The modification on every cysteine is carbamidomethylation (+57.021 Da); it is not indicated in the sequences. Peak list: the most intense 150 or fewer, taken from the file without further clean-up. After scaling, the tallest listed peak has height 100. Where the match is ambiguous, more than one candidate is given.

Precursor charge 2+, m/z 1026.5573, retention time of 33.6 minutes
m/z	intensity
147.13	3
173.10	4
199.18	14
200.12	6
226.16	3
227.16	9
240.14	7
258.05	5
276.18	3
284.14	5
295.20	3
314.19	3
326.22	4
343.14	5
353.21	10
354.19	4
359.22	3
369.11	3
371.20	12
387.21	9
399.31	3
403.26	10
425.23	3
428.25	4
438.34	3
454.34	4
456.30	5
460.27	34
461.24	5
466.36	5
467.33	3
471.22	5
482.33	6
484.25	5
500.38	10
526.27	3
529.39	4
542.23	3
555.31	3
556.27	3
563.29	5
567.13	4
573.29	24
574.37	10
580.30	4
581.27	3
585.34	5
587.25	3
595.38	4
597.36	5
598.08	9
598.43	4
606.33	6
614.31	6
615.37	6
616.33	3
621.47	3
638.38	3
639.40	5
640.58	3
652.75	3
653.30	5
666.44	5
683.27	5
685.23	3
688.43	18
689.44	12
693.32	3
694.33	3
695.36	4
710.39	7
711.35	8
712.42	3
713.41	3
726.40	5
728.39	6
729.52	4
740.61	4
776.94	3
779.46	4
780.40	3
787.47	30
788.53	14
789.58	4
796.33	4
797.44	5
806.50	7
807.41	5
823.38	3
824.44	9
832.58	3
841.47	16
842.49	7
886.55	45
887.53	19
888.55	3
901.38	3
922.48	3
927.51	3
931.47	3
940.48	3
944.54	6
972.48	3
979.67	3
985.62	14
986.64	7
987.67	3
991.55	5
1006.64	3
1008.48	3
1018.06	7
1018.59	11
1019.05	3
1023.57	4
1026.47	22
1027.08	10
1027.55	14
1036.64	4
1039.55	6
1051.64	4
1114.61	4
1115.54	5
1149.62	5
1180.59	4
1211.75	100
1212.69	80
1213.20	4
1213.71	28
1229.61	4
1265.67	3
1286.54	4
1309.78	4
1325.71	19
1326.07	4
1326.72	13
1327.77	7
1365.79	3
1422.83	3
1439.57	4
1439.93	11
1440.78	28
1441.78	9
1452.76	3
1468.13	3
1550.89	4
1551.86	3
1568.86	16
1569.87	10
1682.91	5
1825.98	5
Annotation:
  147.13 y1 +K
  403.26 y5
  460.27 y6 +G
  573.29 y7 +I
  688.43 y8 +D
  787.47 y9 +V
  886.55 y10 +V
  985.62 y11 +V
  1114.61 y12 +E
  1211.75 y13 +P
  1325.71 y14 +N
  1439.93 y15 +N
  1568.86 y16 +E
  1825.98 y19 +GSL
  227.16 b2 +II
  284.14 b3 +G
  371.20 b4 +S
  841.47 b8
  1265.67 b12
  1422.83 y15-17
  1550.89 y16-18
  353.21 b4-18
  466.36 b5-18
  595.38 b6-18
  710.39 b7-17
  823.38 b8-18
  824.44 b8-17
  1149.62 b11-17
  199.18 a2
  456.30 a5
  585.34 a6
  1039.55 a10
  461.24 y6 13C
  574.37 y7 13C
  788.53 y9 13C
  842.49 b8 13C
  887.53 y10 13C
  986.64 y11 13C
  1212.69 y13 13C
  1569.87 y16 13C
Suggested sequence: IIGSLENNPEVVVDIGGGAAK
Confidence in the match: 99%
PTMs: none; Elemental formula: C89H150N24O31; Explained intensity: 52%; Bonds covered: 16 of 20; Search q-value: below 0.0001; From protein: Phosphoglucomutase/phosphomannomutase alpha/beta/alpha domain I (Nmar_1447, A9A3T1); Species: Nitrosopumilus maritimus; Order not fixed by the main ion series: G17-A20

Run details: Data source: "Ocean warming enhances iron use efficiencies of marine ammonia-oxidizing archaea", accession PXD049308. The sample material stems from Nitrosopumilus maritimus SCM1. Peptides were produced with trypsin as the protease. Spectra were acquired on Orbitrap Fusion. Low-resolution MS/MS; allow 0.5 m/z on fragment masses.